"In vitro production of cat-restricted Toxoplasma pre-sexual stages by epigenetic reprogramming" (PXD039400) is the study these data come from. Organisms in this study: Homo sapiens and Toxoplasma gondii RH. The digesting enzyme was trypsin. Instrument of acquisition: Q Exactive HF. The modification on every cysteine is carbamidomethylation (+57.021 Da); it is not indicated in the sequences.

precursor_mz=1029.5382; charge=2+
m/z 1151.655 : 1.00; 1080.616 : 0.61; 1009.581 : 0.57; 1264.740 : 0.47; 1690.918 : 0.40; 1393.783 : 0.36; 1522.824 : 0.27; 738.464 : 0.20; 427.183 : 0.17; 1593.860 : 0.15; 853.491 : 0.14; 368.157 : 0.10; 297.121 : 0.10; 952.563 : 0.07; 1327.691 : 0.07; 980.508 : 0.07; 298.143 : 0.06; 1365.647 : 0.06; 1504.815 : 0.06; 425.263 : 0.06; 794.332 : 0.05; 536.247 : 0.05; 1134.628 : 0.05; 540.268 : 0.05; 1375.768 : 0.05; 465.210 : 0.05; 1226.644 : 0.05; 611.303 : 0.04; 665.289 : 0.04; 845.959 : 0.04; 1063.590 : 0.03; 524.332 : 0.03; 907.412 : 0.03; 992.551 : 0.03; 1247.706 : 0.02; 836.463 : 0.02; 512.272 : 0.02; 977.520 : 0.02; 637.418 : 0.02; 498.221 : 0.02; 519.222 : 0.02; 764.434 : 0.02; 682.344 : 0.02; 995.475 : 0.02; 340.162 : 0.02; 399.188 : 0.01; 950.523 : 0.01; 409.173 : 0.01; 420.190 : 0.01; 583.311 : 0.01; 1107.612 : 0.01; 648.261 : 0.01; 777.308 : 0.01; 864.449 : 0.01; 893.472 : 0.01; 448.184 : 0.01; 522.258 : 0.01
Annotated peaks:
| m/z | ion |
|---|---|
| 425.263 | y3 +HLR |
| 524.332 | y4 +V |
| 637.418 | y5 +L |
| 738.464 | y6 +T |
| 853.491 | y7 +D |
| 952.563 | y8 +V |
| 1009.581 | y9 +G |
| 1080.616 | y10 +A |
| 1151.655 | y11 +A |
| 1264.740 | y12 +I |
| 1393.783 | y13 +E |
| 1522.824 | y14 +E |
| 1593.860 | y15 +A |
| 1690.918 | y16 +P |
| 845.959 | y16(2+) |
| 297.121 | b3 +(pyro)-QAN |
| 368.157 | b4 +A |
| 465.210 | b5 +P |
| 536.247 | b6 +A |
| 665.289 | b7 +E |
| 794.332 | b8 +E |
| 907.412 | b9 +I |
| 836.463 | y7-NH3 |
| 992.551 | y9-NH3 |
| 1063.590 | y10-NH3 |
| 1134.628 | y11-NH3 |
| 1247.706 | y12-NH3 |
| 1375.768 | y13-H2O |
| 1504.815 | y14-H2O |
| 448.184 | b5-NH3 |
| 519.222 | b6-NH3 |
| 648.261 | b7-NH3 |
| 777.308 | b8-NH3 |
| 340.162 | a4 |
| 298.143 | int(PAE) |
| 427.183 | int(PAEE) |
| 540.268 | int(PAEEI) |
| 611.303 | int(PAEEIA) |
Ranked matches:
- (pyro)-QANAPAEEIAAGVDTLVHLR (0.99)
Mods: cyclisation to pyroglutamate on the N-terminus | Calculated monoisotopic mass: 2057.0542 Da | Matched intensity: 92% | Backbone bonds with an ion: 15 of 19 | Protein's organism: Toxoplasma gondii | Observed mass: 2057.062 Da | Stretches of unproven order: Q1-N3, H18-R20
Probably mixed in: ALDAPVFHVNADDPEAVTFVSELALEYR, charge 3, m/z 1030.19; its peaks: y6 764.434, y7 893.472, y8 980.508, y10 1226.644, y11 1327.691, b13 1365.647